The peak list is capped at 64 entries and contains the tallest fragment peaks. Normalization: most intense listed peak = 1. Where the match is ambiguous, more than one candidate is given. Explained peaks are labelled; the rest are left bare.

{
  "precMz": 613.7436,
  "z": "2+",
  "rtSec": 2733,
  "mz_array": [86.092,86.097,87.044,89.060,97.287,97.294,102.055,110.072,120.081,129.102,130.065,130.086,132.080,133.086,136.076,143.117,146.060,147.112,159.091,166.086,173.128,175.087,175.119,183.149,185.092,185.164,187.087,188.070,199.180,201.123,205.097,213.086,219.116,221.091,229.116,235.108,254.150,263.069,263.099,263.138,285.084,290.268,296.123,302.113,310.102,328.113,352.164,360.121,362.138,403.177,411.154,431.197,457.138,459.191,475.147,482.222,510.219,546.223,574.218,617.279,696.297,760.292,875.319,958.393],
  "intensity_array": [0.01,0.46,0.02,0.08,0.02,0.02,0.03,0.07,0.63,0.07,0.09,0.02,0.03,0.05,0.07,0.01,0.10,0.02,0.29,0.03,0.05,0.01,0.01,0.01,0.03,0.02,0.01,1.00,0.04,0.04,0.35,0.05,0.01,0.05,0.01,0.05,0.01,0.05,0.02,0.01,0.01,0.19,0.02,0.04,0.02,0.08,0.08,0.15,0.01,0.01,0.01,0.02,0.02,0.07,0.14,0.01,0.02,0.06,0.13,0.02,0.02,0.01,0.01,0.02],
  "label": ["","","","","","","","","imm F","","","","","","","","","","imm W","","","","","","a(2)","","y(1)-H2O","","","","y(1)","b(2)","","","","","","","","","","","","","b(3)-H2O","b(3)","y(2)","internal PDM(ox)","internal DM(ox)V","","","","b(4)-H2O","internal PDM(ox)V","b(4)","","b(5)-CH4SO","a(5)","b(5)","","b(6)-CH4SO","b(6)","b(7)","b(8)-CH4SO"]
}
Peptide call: DPDM(ox)VWDFW
Confidence: firm, 99%
Modified residues: oxidation on M4 | Calculated monoisotopic mass: 1225.4750 Da | Bonds covered: 7 of 8 | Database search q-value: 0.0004 | Precursor neutral mass: 1225.473 Da | Order taken from the database: D1-P2

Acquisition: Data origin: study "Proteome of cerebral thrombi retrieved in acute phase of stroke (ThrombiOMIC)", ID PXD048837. The analysed material came from Homo sapiens. Sample conditions: material: cerebral thrombus; clinical group: acute ischemic stroke with large vessel occlusion; treatment: mechanical thrombectomy; extract: gel portion 130-40 kDa, in-gel tryptic digest. The sample was digested using trypsin. Mass spectrometer Q Exactive, fragmentation HCD.